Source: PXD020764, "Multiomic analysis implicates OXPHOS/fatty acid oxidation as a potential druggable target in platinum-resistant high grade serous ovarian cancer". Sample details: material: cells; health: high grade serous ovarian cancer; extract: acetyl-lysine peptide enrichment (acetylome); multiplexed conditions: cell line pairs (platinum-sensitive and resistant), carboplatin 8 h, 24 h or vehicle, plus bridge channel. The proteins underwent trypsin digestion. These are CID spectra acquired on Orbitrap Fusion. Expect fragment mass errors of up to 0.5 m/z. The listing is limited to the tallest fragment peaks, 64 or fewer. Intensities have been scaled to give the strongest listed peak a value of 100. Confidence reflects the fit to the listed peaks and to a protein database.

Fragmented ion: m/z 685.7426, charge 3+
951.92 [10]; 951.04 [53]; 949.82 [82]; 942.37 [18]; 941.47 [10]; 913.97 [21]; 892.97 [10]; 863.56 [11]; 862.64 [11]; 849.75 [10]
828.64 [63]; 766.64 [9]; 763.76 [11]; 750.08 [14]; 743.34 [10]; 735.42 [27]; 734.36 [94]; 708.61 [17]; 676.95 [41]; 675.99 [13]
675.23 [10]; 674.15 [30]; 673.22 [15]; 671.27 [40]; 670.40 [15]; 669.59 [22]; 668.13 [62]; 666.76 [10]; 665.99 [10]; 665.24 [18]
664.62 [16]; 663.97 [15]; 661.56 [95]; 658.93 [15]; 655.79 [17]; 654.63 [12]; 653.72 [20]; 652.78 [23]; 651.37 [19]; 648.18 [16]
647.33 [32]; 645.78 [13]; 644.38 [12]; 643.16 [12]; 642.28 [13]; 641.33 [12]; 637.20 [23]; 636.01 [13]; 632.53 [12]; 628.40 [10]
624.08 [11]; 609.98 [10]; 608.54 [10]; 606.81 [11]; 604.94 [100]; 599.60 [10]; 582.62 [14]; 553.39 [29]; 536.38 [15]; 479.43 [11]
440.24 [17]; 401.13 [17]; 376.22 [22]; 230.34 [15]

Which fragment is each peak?
376.22 = y1 +K(+229.16), 536.38 = y2 +C(+57.02), 734.36 = y4 +PT, 763.76 = y11²⁺, 604.94 = b9²⁺, 661.56 = b10²⁺ +I, 637.20 = y3 or y9²⁺, 735.42 = y4+i

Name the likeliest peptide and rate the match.
(+229.16)-TQARPVGVK(+42.01)IPTC(+57.02)K(+229.16) (98%)

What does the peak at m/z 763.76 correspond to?
The peak at m/z 763.76 is y11²⁺: the last 11 residues (RPVGVKIPTCK), charge 2+.

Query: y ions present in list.
y1, y2, y4 and y11.

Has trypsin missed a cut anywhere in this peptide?
It has none.

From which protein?
Activator of 90 kDa heat shock protein ATPase homolog 1 (AHSA1, O95433), residues 195 to 208.